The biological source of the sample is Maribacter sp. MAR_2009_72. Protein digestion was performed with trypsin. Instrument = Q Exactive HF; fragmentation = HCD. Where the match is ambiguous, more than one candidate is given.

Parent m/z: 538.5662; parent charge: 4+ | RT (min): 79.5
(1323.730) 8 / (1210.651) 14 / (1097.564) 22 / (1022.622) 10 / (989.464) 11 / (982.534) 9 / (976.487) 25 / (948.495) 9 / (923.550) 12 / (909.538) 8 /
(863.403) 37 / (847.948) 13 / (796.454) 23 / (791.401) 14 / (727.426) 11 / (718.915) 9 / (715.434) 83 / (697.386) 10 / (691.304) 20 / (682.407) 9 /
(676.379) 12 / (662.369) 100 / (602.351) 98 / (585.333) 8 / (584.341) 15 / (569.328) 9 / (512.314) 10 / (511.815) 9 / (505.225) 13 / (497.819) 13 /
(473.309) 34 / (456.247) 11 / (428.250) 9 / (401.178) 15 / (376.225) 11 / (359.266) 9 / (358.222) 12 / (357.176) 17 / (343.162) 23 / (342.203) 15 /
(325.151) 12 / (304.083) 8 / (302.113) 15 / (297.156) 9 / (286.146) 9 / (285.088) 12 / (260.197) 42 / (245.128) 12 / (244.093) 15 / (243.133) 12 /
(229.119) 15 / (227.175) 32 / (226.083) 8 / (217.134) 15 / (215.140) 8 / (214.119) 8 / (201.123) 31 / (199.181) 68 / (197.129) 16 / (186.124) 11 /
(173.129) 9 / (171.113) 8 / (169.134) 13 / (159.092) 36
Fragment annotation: W immonium (159.09), internal PV-CO (169.13), internal NV-CO (186.12), internal PV (197.13), a2+ (199.18), internal ID-CO (201.12), internal NV (214.12), internal LE-CO (215.14), internal EN-H2O (226.08), b2+ (227.18), internal ID (229.12), internal LE (243.13), internal EN (244.09), y2+ (260.20), internal WD (302.11), internal ENV-H2O (325.15), b3+ (342.20), internal ENV (343.16), internal LEN (357.18), y6++ (358.22), y3+ (359.27), internal VWD (401.18), internal LENV (456.25), y4+ (473.31), b9++ (511.82), b9++ iso1 (512.31), y5-H2O+ (584.34), y5+ (602.35), b11++ (662.37), y6+ (715.43), b12++ (718.92), b8+ (923.55), b9+ (1022.62), b11+ (1323.73)
Candidates:
  IIDKKEPVVWDILENVLK 0.99
Modified residues: none | Calculated monoisotopic mass: 2150.2351 Da | Error: +0.3 ppm | Share of listed intensity explained: 68% | Cleavages seen: 10 of 17 | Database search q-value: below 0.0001 | Observed mass: 2150.236 Da